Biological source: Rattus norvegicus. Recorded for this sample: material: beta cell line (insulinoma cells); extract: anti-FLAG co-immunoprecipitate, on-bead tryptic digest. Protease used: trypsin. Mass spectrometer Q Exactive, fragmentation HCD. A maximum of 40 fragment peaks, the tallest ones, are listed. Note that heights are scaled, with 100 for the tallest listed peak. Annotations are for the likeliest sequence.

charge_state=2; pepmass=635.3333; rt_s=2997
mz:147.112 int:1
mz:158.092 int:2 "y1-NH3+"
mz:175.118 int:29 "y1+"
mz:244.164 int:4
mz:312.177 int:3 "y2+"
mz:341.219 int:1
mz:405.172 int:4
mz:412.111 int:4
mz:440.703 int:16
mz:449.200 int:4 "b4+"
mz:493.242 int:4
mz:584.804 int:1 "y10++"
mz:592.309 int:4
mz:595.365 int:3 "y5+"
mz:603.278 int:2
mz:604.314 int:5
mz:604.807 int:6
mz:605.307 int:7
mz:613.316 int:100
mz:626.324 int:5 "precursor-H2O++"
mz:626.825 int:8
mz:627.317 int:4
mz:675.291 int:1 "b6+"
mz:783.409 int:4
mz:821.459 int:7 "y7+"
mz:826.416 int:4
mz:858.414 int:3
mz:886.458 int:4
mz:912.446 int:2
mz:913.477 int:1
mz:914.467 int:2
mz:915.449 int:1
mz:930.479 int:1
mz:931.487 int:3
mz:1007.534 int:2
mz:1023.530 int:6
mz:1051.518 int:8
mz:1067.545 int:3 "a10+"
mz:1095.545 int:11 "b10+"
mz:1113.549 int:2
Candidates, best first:
#1 TPVEPEVAIHR and a sodium ion in place of a proton (+21.982 Da), position not fixed by the fragments [90%]
Precursor neutral mass: 1268.652 Da